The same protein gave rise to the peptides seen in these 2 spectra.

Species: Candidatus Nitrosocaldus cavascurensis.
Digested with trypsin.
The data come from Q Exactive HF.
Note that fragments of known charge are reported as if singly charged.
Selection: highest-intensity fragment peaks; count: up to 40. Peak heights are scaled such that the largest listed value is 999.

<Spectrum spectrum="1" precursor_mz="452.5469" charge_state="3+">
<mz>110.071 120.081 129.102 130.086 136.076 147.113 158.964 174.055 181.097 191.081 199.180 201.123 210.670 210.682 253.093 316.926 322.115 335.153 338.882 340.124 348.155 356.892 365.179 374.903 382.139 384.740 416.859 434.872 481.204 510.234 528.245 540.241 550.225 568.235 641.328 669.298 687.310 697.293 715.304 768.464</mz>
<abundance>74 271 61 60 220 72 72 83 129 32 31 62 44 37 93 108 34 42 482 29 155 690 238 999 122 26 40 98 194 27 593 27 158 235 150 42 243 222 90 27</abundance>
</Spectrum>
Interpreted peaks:
ion	m/z
y1 +K	147.113
y2 +W(diox)	365.179
y3 +Y	528.245
y4 +I	641.328
b4	481.204
b5 +S	568.235
b6 +F	715.304
y1-H2O	129.102
y1-NH3	130.086
y2-NH3	348.155
y3-H2O	510.234
b5-H2O	550.225
b6-H2O	697.293
a2	201.123
a5	540.241
a6	687.310
internal HD	253.093
internal HDS-H2O	322.115
internal HDS	340.124
internal YW(diox)	382.139
imm H	110.071
imm F	120.081
imm Y	136.076
Match: DIHDSFIYW(diox)K (high, 90%)

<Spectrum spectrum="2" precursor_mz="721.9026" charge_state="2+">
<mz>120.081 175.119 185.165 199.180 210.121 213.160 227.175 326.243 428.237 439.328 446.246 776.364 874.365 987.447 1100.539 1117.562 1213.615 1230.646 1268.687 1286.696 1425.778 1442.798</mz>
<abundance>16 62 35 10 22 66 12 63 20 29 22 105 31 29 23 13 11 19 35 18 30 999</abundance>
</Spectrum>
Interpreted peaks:
ion	m/z
y1 +R	175.119
y3 +RD	446.246
y6 +NTD	776.364
y9 +LIN(deam)	1117.562
y10 +L	1230.646
b2 +VL	213.160
b3 +L	326.243
b4 +L	439.328
b11	1268.687
y3-H2O	428.237
y7-NH3	874.365
y8-NH3	987.447
y9-NH3	1100.539
y10-NH3	1213.615
a2	185.165
precursor	1442.798
Match: VLLLIN(deam)NTDRDR (high, 95%)

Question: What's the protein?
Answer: Putative adhesin (NCAV_1344, A0A2K5AS86).

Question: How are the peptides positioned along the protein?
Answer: DIHDSFIYWK (836-845), VLLLINNTDRDR (895-906).

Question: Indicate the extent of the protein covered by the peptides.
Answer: Covered: 22 of 1032 residues = 2%.